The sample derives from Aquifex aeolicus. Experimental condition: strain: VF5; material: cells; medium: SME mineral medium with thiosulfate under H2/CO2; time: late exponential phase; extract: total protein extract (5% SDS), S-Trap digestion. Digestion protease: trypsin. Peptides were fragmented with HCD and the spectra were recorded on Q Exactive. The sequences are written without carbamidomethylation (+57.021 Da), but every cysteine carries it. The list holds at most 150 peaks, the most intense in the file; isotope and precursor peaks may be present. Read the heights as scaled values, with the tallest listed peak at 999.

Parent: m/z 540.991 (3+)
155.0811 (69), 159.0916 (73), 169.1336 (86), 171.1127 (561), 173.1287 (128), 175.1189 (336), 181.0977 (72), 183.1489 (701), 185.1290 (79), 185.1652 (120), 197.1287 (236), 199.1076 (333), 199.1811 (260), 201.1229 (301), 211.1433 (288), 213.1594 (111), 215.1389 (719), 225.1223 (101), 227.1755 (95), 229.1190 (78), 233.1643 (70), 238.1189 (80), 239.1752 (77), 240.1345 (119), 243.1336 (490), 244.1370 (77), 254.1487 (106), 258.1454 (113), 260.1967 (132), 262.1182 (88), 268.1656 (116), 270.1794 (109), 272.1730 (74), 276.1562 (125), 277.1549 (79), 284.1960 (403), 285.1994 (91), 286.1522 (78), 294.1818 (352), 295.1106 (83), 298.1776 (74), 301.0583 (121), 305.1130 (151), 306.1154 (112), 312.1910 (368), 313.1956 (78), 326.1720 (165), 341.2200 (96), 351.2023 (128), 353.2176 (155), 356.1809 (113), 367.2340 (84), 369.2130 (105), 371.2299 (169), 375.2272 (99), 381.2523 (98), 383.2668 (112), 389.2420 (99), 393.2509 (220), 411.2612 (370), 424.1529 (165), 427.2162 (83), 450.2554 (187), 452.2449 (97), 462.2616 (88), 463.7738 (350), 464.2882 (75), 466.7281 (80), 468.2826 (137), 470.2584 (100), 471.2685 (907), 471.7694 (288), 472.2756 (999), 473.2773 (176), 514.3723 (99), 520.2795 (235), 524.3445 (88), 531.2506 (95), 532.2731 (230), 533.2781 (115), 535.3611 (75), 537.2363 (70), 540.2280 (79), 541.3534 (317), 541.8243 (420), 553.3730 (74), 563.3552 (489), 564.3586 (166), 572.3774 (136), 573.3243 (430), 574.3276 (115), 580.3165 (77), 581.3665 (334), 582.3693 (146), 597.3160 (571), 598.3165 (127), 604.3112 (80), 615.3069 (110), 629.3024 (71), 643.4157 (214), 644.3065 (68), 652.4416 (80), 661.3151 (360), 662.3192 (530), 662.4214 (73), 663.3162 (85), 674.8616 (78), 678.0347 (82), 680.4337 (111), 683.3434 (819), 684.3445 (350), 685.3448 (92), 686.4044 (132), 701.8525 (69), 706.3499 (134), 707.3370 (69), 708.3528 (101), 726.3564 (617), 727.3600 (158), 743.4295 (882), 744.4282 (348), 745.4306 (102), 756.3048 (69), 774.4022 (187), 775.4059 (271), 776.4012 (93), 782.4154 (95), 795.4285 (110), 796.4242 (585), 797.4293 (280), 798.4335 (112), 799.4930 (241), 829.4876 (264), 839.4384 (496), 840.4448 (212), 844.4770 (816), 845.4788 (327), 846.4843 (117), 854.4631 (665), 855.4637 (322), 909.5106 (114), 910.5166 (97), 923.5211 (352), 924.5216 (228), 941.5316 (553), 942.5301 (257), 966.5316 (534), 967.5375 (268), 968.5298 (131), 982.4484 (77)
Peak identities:
276.1562 → y2 +EK
375.2272 → y3 +V
472.2756 → y4 +P
573.3243 → y5 +T
686.4044 → y6 +I
743.4295 → y7 +G
844.4770 → y8 +T
941.5316 → y9 +P
471.2685 → y9++
211.1433 → b2 +PI
312.1910 → b3 +T
411.2612 → b4 +V
524.3445 → b5 +I
581.3665 → b6 +G
680.4337 → b7 +V
258.1454 → y2-H2O
923.5211 → y9-H2O
462.2616 → y9-H2O++
294.1818 → b3-H2O
393.2509 → b4-H2O
563.3552 → b6-H2O
662.4214 → b7-H2O
183.1489 → a2
284.1960 → a3
383.2668 → a4
553.3730 → a6
652.4416 → a7
254.1487 → internal-GVP
270.1794 → internal-VIG
298.1776 → internal-VPT
326.1720 → internal-PVE
367.2340 → internal-IGVP
369.2130 → internal-PTGI
371.2299 → internal-TVIG
427.2162 → internal-TPVE
470.2584 → internal-PTGIT
285.1994 → a3 isotope
313.1956 → b3 isotope
471.7694 → y9++ isotope
473.2773 → y4 isotope
564.3586 → b6-H2O isotope
574.3276 → y5 isotope
582.3693 → b6 isotope
744.4282 → y7 isotope
745.4306 → y7 2nd isotope
845.4788 → y8 isotope
846.4843 → y8 2nd isotope
924.5216 → y9-H2O isotope
942.5301 → y9 isotope
Ranking:
1. PITVIGVPTGITPVEK, probability 99%
PTMs: none
Chemical formula: C75H129N17O22
Theoretical neutral mass: 1619.9498 Da
Matched intensity: 40%
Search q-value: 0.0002
Protein match: Cell shape-determining protein MreB (mreB, O67013)
Position in protein: 105-120
Organism: Aquifex aeolicus
Observed mass: 1619.951 Da
Order not fixed by the main ion series: P1-I2, E15-K16